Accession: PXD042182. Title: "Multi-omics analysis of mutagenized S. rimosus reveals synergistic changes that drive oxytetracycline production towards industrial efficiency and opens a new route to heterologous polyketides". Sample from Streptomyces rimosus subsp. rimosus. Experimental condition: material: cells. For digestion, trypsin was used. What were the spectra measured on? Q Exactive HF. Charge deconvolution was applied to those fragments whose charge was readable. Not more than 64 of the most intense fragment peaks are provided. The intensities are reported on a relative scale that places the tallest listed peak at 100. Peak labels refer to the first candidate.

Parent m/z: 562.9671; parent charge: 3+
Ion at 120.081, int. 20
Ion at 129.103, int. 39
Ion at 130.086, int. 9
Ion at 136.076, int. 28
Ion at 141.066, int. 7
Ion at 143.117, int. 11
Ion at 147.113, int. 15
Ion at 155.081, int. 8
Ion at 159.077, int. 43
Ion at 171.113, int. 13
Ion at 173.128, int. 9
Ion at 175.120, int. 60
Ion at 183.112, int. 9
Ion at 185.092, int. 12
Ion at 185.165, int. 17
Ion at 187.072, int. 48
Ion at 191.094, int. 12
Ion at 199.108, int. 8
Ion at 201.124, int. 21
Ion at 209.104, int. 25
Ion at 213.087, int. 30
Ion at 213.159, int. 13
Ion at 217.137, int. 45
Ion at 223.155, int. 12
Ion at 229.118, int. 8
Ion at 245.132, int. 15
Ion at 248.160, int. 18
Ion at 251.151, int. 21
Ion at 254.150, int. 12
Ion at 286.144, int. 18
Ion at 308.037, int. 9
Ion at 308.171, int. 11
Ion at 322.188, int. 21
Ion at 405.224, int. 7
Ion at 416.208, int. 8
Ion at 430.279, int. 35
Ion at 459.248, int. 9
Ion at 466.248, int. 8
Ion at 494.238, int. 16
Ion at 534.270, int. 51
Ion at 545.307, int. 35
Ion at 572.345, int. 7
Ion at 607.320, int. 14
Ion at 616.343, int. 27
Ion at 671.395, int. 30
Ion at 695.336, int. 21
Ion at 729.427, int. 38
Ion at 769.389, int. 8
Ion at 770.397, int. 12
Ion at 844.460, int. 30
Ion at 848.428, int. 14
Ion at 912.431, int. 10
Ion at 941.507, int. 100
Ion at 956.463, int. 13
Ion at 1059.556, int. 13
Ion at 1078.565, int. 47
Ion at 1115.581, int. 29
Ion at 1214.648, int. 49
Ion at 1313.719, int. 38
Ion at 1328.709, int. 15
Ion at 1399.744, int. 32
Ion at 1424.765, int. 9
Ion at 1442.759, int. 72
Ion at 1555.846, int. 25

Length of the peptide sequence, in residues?
It has 15 residues.

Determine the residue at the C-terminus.
Arginine (R).

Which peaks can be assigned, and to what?
y(1) 175.120 | y(6) 671.395 | y(10) 1115.581 | y(11) 1214.648 | y(12) 1313.719 | y(13) 1442.759 | y(14) 1555.846 | b(2) 245.132 | y(7)-NH3 769.389 | a(2) 217.137

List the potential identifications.
MLEVVTEVDGRPVSR
Confidence in the match: very high

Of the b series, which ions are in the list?
b2.

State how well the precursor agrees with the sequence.
m/z (calc) = 562.9663; error = +1.4 ppm.

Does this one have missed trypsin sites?
None.

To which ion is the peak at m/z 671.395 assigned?
Assignment for m/z 671.395: y(6), i.e. the last 6 residues (GRPVSR), charge 1+.